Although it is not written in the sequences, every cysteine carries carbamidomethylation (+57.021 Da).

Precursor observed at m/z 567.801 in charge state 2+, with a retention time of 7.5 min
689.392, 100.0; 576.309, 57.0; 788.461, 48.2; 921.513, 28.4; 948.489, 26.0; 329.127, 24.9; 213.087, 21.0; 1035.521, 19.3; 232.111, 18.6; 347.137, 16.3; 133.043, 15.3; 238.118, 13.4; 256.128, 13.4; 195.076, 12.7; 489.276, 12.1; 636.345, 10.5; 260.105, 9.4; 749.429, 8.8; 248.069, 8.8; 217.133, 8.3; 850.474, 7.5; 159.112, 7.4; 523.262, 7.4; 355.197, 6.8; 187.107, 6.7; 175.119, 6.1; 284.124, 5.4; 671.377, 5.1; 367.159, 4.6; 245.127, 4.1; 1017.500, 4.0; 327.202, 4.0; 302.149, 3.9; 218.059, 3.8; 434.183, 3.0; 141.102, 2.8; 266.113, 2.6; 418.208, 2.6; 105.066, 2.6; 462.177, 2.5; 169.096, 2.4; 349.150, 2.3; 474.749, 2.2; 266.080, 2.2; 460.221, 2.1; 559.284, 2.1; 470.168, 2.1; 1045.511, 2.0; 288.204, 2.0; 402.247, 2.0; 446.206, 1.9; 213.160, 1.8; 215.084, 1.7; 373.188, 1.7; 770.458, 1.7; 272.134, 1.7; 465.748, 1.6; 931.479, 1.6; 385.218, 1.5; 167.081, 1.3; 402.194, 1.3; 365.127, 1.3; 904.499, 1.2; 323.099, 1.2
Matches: {"VSCVLSSNLR": 0.99}
Formula: C46H83N15O16S
Explained intensity: 67%
Cleavages seen: 9 of 9
Neutral mass: 1133.587 Da
Order not shown by the fragments: none
Ion assignments: 175.119 y1 +R, 288.204 y2 +L, 402.247 y3 +N, 489.276 y4 +S, 576.309 y5 +S, 689.392 y6 +L, 788.461 y7 +V, 948.489 y8 +C, 474.749 y8^2, 1035.521 y9 +S, 187.107 b2 +VS, 347.137 b3 +C, 446.206 b4 +V, 559.284 b5 +L, 385.218 y3-NH3, 671.377 y6-H2O, 465.748 y8-H2O^2, 169.096 b2-H2O, 329.127 b3-H2O, 159.112 a2, 418.208 a4, 213.160 internal-VL, 232.111 internal-CV-CO, 248.069 internal-SC, 260.105 internal-CV, 373.188 internal-CVL, 402.194 internal-LSSN, 460.221 internal-SCVL, 133.043 C(cam) immonium

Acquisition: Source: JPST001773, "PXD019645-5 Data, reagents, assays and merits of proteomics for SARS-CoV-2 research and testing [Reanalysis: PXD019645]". Protease for the digest: trypsin. Measurements were performed with Orbitrap Fusion Lumos as the instrument.